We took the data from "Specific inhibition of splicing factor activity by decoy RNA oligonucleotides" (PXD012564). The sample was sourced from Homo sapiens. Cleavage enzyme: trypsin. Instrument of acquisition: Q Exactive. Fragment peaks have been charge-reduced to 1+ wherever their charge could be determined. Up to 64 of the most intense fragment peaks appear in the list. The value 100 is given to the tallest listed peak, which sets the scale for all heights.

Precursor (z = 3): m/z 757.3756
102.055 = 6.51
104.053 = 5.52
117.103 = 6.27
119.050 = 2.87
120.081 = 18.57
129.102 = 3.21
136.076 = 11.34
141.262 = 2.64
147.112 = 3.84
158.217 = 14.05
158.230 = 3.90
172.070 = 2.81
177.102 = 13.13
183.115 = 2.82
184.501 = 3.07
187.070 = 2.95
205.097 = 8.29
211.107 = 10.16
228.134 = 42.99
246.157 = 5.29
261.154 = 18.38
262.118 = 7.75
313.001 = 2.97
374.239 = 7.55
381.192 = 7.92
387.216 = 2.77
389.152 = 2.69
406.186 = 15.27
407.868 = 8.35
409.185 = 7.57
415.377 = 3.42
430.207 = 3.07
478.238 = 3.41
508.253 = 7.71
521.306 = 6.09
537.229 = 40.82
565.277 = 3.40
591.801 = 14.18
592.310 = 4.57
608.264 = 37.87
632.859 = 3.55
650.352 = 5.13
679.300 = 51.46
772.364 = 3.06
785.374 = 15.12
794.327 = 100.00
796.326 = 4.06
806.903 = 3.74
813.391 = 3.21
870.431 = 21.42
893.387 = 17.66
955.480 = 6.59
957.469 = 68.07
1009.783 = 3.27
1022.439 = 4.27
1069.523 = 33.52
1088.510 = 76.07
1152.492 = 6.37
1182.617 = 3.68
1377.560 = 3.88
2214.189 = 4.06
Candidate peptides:
* VQLGGSDQLGNIMSGYEFINK: secure
Mods: none
Chemical formula: C99H156N26O33S
Error: +0.0 ppm
Intensity explained: 45%
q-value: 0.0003
Protein match: Tyrosine--tRNA ligase, mitochondrial (YARS2, Q9Y2Z4)
Location: 240-260
Stretches of unproven order: V1-Q2, L3-Q8, L9-G10, G15-Y16
Annotation: 147.112 y1; 261.154 y2; 374.239 y3; 521.306 y4; 650.352 y5; 870.431 y7; 957.469 y8; 1088.510 y9; 228.134 b2; 785.374 b8; 955.480 b10; 1069.523 b11; 1182.617 b12; 129.102 y1-18; 211.107 b2-17; 172.070 internal-GN; 102.055 immonium E; 104.053 immonium M; 120.081 immonium F; 136.076 immonium Y